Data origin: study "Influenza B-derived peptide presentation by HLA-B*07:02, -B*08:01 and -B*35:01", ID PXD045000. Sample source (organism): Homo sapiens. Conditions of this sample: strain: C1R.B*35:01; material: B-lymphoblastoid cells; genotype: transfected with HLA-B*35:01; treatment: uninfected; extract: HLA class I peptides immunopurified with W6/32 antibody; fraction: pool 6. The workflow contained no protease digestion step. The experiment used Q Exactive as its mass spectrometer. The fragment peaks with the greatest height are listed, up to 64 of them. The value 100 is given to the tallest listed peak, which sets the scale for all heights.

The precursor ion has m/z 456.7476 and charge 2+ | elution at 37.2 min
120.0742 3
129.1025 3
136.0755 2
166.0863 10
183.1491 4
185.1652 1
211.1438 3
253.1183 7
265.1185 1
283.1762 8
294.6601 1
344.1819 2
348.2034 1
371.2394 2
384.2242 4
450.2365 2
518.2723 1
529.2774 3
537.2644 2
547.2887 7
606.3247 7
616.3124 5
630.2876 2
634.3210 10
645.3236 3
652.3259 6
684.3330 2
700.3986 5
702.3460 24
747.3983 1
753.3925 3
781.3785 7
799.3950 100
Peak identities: {"166.0863": "y1", "253.1183": "y2", "645.3236": "y5", "702.3460": "y6", "799.3950": "y7", "211.1438": "b2", "747.3983": "b7", "684.3330": "y6-H2O", "183.1491": "a2", "265.1185": "int. TY", "283.1762": "int. PGK", "384.2242": "int. PGKT", "450.2365": "int. GKTY", "547.2887": "int. PGKTY", "634.3210": "int. PGKTYS", "136.0755": "Y immonium"}
Putative IDs:
1. LPGKTYSF | 0.99
Modified residues: none; Theoretical neutral mass: 911.4753 Da; Precursor error: +5.9 ppm; Share of listed intensity explained: 77%; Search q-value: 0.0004; Protein match: Fibronectin type-III domain-containing protein 3A (FNDC3A, Q9Y2H6); Protein positions: 726-733; Organism: Homo sapiens; Order not shown by the fragments: K4-Y6